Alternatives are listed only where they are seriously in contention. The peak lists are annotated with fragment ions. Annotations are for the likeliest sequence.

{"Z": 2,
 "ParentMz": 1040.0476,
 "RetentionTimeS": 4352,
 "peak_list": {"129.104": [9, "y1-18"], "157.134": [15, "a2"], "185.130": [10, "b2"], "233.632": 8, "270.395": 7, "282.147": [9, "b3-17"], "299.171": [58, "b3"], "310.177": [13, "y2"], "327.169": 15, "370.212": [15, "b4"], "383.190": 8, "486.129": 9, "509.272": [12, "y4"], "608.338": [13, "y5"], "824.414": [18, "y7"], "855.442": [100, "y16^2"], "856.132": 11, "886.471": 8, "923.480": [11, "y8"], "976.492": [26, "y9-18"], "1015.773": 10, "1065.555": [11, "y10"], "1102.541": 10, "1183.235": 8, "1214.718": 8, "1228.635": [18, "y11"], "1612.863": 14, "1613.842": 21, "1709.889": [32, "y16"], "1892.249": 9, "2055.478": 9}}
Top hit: AINAPPSTVYAAVSEVAQYK
Est. probability: 99%
Alternatives: -
Modified residues: none
Elemental formula: C94H147N23O30
Share of listed intensity explained: 70%
Bonds covered: 10 of 19
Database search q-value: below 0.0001
From protein: Coenzyme Q-binding protein COQ10, mitochondrial (COQ10, Q08058)
Location: 51-70
Species: Saccharomyces cerevisiae
Observed mass: 2078.081 Da
Stretches of unproven order: A1-I2, P5-V9, S14-E15, A17-Q18, Y19-K20

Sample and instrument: Species: Saccharomyces cerevisiae. Sample details: material: mitochondria; genotype: wild type; method: Orbitrap Exploris 480, DDA positive mode. The sample was digested using trypsin. Ions fragmented via HCD.